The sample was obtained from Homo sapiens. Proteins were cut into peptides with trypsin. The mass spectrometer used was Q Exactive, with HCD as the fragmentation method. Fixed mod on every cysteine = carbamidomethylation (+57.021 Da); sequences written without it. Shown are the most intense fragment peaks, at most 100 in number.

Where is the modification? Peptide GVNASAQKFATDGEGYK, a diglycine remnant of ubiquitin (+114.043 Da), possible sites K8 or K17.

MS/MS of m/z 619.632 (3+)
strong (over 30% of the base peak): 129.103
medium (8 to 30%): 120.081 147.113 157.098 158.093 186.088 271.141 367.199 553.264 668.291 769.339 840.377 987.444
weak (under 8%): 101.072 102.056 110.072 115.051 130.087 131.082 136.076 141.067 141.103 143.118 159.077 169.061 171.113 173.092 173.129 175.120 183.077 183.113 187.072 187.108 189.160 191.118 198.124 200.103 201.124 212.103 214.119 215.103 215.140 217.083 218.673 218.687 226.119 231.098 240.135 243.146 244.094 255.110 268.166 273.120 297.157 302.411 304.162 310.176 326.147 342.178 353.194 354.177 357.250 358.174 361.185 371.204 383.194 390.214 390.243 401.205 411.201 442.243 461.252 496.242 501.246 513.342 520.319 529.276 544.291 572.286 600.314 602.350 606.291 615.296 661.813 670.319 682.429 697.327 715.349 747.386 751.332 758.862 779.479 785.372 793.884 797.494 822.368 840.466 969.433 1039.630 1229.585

Agreement with y7 at 769.339, y8 at 840.377 and y9 at 987.444 is found for K8 but not for K17. Answer: K8 (GVNASAQK[GG]FATDGEGYK).

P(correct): 0.99
Ions assigned:
imm Q: 101.072
imm E: 102.056
imm F: 120.081
a2: 129.103
y1-NH3: 130.087
int(AS-CO): 131.082
imm Y: 136.076
int(AS-H2O): 141.067
y1: 147.113
b2: 157.098
int(NA-CO): 158.093
int(AS): 159.077
int(GE-H2O): 169.061
int(AT): 173.092
int(NA): 186.088
int(GE): 187.072
int(AQ): 200.103
int(VN): 214.119
int(TD): 217.083
a3: 243.146
int(GEG): 244.094
int(NAS-H2O): 255.110
b3: 271.141
int(NAS): 273.120
y2: 310.176
b4: 342.178
int(ASAQ): 358.174
y3: 367.199
int(QK[GG]): 371.204
int(K[GG]F): 390.214
b5-H2O: 411.201
int(AQK[GG]): 442.243
int(K[GG]FA): 461.252
y4: 496.242
int(SAQK[GG]): 529.276
y5: 553.264
y10-H2O 2+: 606.291
y10 2+: 615.296
y6: 668.291
y11-H2O 2+: 670.319
y7-H2O: 751.332
y7: 769.339
y14-NH3 2+: 785.372
y14 2+: 793.884
y8-H2O: 822.368
y8: 840.377
y9-H2O: 969.433
y9: 987.444
y10: 1229.585